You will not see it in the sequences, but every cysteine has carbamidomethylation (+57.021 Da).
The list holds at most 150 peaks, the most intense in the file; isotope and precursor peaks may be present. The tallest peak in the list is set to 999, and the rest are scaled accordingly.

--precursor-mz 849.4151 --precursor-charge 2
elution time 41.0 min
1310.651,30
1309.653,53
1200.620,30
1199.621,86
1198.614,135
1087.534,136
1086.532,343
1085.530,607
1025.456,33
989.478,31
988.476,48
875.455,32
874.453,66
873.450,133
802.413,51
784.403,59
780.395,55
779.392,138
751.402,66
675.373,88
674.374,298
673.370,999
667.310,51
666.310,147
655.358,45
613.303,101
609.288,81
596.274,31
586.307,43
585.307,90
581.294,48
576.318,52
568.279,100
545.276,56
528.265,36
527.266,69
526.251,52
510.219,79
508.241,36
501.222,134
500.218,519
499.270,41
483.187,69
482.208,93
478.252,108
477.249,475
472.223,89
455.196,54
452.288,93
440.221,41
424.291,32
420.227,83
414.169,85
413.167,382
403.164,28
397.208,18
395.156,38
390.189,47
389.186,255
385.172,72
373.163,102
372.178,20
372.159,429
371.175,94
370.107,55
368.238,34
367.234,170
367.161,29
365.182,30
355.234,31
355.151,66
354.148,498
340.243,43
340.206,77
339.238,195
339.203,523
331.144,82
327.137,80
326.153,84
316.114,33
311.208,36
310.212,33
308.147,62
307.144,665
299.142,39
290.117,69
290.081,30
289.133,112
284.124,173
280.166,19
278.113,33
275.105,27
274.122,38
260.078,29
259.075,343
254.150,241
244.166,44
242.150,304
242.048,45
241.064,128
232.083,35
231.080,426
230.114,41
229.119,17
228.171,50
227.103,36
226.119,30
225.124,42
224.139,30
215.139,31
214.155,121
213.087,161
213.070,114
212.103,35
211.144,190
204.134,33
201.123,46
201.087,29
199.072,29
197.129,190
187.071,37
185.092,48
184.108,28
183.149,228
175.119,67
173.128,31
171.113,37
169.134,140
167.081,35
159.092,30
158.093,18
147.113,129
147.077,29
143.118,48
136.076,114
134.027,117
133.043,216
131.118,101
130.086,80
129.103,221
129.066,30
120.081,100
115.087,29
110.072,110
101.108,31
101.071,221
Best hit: unassigned
Observed mass: 1696.816 Da

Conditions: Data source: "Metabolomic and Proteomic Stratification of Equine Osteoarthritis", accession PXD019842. The sample was prepared from Equus caballus. Sample details: material: synovial fluid; extract: native (no depletion). Cleavage enzyme: trypsin. Spectra were acquired on Q Exactive.